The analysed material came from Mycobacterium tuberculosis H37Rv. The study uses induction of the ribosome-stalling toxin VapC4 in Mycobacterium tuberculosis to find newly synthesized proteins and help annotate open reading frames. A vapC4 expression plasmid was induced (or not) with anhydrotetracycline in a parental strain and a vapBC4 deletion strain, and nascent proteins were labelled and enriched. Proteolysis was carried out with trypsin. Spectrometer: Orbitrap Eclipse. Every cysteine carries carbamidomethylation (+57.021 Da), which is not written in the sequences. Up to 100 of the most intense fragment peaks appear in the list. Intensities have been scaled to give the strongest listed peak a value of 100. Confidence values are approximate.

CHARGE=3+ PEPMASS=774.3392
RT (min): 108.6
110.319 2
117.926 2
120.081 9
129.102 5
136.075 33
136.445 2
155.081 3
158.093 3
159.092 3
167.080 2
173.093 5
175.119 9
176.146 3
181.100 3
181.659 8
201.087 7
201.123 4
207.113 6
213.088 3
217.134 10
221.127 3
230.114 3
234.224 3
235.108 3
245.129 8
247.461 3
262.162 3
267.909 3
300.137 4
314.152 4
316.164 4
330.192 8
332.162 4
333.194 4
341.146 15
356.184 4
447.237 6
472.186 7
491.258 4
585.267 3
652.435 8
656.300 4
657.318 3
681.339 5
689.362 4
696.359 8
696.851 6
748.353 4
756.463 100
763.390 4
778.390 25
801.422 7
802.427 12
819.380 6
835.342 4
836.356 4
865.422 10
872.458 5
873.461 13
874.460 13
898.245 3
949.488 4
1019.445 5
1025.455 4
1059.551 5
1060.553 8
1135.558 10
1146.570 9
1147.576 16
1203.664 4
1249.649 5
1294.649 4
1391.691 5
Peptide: AEYPDQMLAYNCSPSFNWK - near certain
Chemical formula: C104H145N25O32S2
Mass error: +1.2 ppm
Explained intensity: 29%
Protein match: Isocitrate lyase (icl, P9WKK7)
Protein positions: 303-321
Taxon: Mycobacterium tuberculosis
Fragment annotation: immonium F = 120.081; y1-H2O = 129.102; immonium Y = 136.075; immonium W = 159.092; a2 = 173.093; b2 = 201.087; PSF-H2O internal = 314.152; y2-NH3 = 316.164; PSF internal = 332.162; y2 = 333.194; PDQ internal = 341.146; y3 = 447.237; PDQM internal = 472.186; y5 = 681.339; y6 = 778.390; b7 = 835.342; y7 = 865.422; b9 = 1019.445; y8 = 1025.455